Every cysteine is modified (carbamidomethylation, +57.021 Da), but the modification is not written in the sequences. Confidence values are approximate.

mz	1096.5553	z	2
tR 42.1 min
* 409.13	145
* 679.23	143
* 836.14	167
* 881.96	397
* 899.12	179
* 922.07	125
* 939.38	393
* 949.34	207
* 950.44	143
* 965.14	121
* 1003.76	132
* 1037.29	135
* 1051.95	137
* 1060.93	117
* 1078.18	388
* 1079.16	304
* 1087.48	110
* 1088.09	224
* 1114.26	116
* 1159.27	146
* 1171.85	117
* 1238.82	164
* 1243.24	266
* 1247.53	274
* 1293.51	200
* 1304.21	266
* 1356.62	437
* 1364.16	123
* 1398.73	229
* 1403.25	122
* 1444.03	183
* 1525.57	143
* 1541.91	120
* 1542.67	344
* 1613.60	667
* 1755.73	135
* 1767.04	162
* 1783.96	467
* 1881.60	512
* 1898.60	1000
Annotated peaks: 409.13 (y3), 836.14 (y8), 949.34 (y9), 1078.18 (y10), 1293.51 (y12), 881.96 (y16^2), 939.38 (y17^2), 1003.76 (y18^2), 899.12 (b8), 1114.26 (b10), 1243.24 (b11), 1356.62 (b12), 1542.67 (b14), 1613.60 (b15), 1783.96 (b17), 1898.60 (b18), 1525.57 (b14-NH3), 1755.73 (a17), 1087.48 (p-H2O^2), 950.44 (y9 isotope), 1079.16 (y10 isotope)
Putative peptide: NAEDAERISQELSVAGIDFK (prob. 99%)
Formula: C93H150N26O35
Precursor error: +9.3 ppm
Share of listed intensity explained: 65%
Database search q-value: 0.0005
Protein match: DNA helicase-2/ATP-dependent DNA helicase PcrA (C8U37_11446, A0A2T5IHK1)
Residues: 645-664
Residues the ladder does not order: N1-A2, A5-I8, S9-Q10, S13-V14, G16-I17, F19-K20

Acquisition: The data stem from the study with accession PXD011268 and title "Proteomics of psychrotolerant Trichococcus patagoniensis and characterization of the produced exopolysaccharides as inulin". The biological material was derived from Trichococcus patagoniensis. Conditions of this sample: strain: DSM 18806T; material: cells; treatment: growth at 30 °C; extract: French press lysate, in-gel tryptic digest; fraction: gel slice a. The digesting enzyme was trypsin. Fragment spectra were generated by CID and measured on LTQ Orbitrap. MS2 resolution: low (0.5 m/z tolerance).